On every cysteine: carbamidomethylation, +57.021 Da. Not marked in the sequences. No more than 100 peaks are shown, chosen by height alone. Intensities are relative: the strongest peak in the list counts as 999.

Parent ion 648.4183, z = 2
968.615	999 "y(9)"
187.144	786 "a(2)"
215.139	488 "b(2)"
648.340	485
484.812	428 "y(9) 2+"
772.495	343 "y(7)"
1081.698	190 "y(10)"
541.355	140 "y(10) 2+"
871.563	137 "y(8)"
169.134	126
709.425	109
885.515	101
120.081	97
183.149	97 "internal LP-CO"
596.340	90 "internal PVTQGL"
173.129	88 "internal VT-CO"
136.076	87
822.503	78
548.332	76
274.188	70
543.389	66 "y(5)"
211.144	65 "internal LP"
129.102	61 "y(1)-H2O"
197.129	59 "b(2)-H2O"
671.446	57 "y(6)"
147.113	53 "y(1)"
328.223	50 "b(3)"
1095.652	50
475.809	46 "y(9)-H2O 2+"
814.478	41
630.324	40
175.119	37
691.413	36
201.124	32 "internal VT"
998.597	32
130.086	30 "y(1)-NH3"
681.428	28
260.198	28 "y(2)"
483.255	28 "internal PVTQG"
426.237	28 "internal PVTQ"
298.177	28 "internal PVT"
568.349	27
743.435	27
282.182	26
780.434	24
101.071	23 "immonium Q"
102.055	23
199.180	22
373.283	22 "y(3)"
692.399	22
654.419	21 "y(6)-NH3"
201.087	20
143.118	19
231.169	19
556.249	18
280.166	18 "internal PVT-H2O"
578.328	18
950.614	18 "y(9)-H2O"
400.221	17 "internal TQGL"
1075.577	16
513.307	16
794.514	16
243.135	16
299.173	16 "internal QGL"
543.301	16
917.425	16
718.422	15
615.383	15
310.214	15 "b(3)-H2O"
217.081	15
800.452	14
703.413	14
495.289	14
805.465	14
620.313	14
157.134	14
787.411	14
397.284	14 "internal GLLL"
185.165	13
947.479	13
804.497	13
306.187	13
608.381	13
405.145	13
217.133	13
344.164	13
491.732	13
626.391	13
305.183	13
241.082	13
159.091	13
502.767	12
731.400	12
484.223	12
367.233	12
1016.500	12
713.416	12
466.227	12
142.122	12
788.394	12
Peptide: TILPVTQGLLLK
Probability correct: 99%
Elemental formula: C61H110N14O16; Theoretical neutral mass: 1294.8224 Da; Measured neutral mass: 1294.822 Da; Order not fixed by the main ion series: T1-I2, G8-L9

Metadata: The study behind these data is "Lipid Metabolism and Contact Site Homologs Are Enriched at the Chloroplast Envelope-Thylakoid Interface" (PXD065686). Sample from Lathyrus oleraceus. Proteolysis was carried out with trypsin. The spectra were recorded on Orbitrap Eclipse.